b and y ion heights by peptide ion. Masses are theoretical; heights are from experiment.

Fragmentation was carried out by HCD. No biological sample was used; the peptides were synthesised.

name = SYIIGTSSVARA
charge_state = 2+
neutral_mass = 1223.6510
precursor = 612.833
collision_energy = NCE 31
n mass RelativeIntensity annotation
1 246.156 1 y2
2 251.103 56 b2
3 317.193 2 y3
4 364.187 30 b3
5 416.262 2 y4
6 477.271 2 b4
7 503.294 5 y5
8 590.326 12 y6
9 691.373 16 y7
10 748.395 100 y8
11 861.479 66 y9
12 974.563 16 y10
$$$$

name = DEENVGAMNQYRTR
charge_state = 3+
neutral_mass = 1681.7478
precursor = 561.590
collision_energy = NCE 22
n mass RelativeIntensity annotation
1 245.077 23 b2
2 374.119 6 b3
3 419.220 1 y6 2+
4 484.740 4 y7 2+
5 488.162 8 b4
6 520.259 6 y8 2+
7 548.769 100 y9 2+
8 587.231 12 b5
9 598.304 23 y10 2+
10 655.325 42 y11 2+
11 719.846 62 y12 2+
12 846.330 1 b8
$$$$

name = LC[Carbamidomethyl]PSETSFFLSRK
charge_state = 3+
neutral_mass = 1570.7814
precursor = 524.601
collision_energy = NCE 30
n mass RelativeIntensity annotation
1 274.122 19 b2
2 325.703 1 y5 2+
3 390.246 5 y3
4 399.237 2 y6 2+
5 493.277 2 y8 2+
6 503.330 6 y4
7 557.798 3 y9 2+
8 601.314 9 y10 2+
9 649.841 100 y11 2+
10 729.856 5 y12 2+
11 797.467 6 y6
12 884.499 6 y7
13 985.547 6 y8
14 1114.589 4 y9
15 1201.621 6 y10
$$$$

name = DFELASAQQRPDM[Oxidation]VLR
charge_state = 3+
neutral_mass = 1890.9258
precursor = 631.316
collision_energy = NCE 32
n mass RelativeIntensity annotation
1 175.119 9 y1
2 263.103 53 b2
3 392.145 41 b3
4 451.747 1 y7 2+
5 505.229 5 b4
6 515.777 4 y8 2+
7 534.307 9 y4
8 576.266 1 b5
9 579.806 8 y9 2+
10 615.325 16 y10 2+
11 658.841 57 y11 2+
12 694.359 100 y12 2+
13 746.387 5 y6
14 750.901 68 y13 2+
15 815.422 56 y14 2+
$$$$

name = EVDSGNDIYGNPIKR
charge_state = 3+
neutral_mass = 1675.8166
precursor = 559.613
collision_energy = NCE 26
n mass RelativeIntensity annotation
1 175.119 3 y1
2 229.118 7 b2
3 257.179 2 y4 2+
4 342.711 5 y6 2+
5 424.243 15 y7 2+
6 480.785 8 y8 2+
7 513.351 5 y4
8 538.298 14 y9 2+
9 595.320 14 y10 2+
10 602.242 2 b6
11 623.831 62 y11 2+
12 627.394 2 y5
13 667.347 53 y12 2+
14 684.415 8 y6
15 724.860 100 y13 2+
16 774.394 3 y14 2+
17 847.478 12 y7
18 960.562 2 y8
$$$$

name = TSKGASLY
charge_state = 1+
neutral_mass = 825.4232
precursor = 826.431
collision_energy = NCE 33
n mass RelativeIntensity annotation
1 182.081 7 y1
2 189.087 9 b2
3 295.165 11 y2
4 317.182 27 b3
5 374.203 59 b4
6 445.241 100 b5
7 510.256 6 y5
8 532.273 65 b6
9 638.351 87 y6
10 645.357 85 b7
11 725.383 14 y7
$$$$

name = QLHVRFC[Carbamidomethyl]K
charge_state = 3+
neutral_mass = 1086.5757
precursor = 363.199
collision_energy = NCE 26
n mass RelativeIntensity annotation
1 147.113 9 y1
2 305.660 17 y4 2+
3 307.143 6 y2
4 355.194 69 y5 2+
5 391.227 4 b6 2+
6 423.724 100 y6 2+
7 454.212 7 y3
8 471.242 30 b7 2+
9 480.266 16 y7 2+
10 610.313 13 y4
11 709.381 17 y5
$$$$

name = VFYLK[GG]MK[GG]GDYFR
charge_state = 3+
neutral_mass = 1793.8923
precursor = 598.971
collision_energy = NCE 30
n mass RelativeIntensity annotation
1 175.119 14 y1
2 243.129 19 y3 2+
3 247.144 58 b2
4 322.187 8 y2
5 410.207 15 b3
6 450.222 10 y6 2+
7 485.251 27 y3
8 515.742 15 y7 2+
9 523.292 2 b4
10 600.278 9 y4
11 636.811 100 y8 2+
12 657.299 79 y5
13 693.353 63 y9 2+
14 765.429 3 b5
15 774.885 87 y10 2+
16 848.419 27 y11 2+
17 896.470 1 b6
18 899.437 35 y6
19 1030.477 46 y7
20 1272.615 12 y8
21 1385.699 2 y9
$$$$

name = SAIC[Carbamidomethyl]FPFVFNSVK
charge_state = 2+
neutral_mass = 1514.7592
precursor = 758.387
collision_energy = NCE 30
n mass RelativeIntensity annotation
1 147.113 5 y1
2 159.076 9 b2
3 246.181 1 y2
4 272.160 14 b3
5 432.191 7 b4
6 447.256 9 y4
7 469.261 10 y8 2+
8 542.795 4 y9 2+
9 579.260 1 b5
10 594.325 18 y5
11 622.810 12 y10 2+
12 693.393 8 y6
13 840.461 7 y7
14 937.514 100 y8
15 1084.583 35 y9
16 1244.613 28 y10
17 1357.697 1 y11
$$$$

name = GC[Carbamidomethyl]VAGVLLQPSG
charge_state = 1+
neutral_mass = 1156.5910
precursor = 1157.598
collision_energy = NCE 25
n mass RelativeIntensity annotation
1 163.071 4 y2
2 260.124 13 y3
3 317.128 4 b3
4 388.183 15 y4
5 445.186 8 b5
6 501.267 4 y5
7 544.255 48 b6
8 614.351 12 y6
9 657.339 70 b7
10 713.419 2 y7
11 770.423 83 b8
12 841.478 3 y9
13 898.482 100 b9
14 995.534 4 b10
15 1082.566 2 b11
$$$$

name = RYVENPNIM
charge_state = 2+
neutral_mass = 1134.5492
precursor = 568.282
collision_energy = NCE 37
n mass RelativeIntensity annotation
1 150.058 9 y1
2 263.142 5 y2
3 320.172 5 b2
4 380.193 1 b6 2+
5 419.240 10 b3
6 493.756 3 b8 2+
7 548.283 31 b4
8 662.326 100 b5
9 759.378 2 b6
10 873.421 53 b7
11 986.505 2 b8
$$$$

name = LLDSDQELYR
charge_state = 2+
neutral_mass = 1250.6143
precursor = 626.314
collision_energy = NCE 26
n mass RelativeIntensity annotation
1 175.119 5 y1
2 227.175 24 b2
3 338.182 6 y2
4 342.202 9 b3
5 429.234 1 b4
6 451.266 4 y3
7 513.230 2 y8 2+
8 544.261 2 b5
9 569.772 5 y9 2+
10 580.309 5 y4
11 708.367 9 y5
12 801.362 1 b7
13 823.394 8 y6
14 910.427 22 y7
15 1025.453 100 y8
16 1138.537 11 y9
$$$$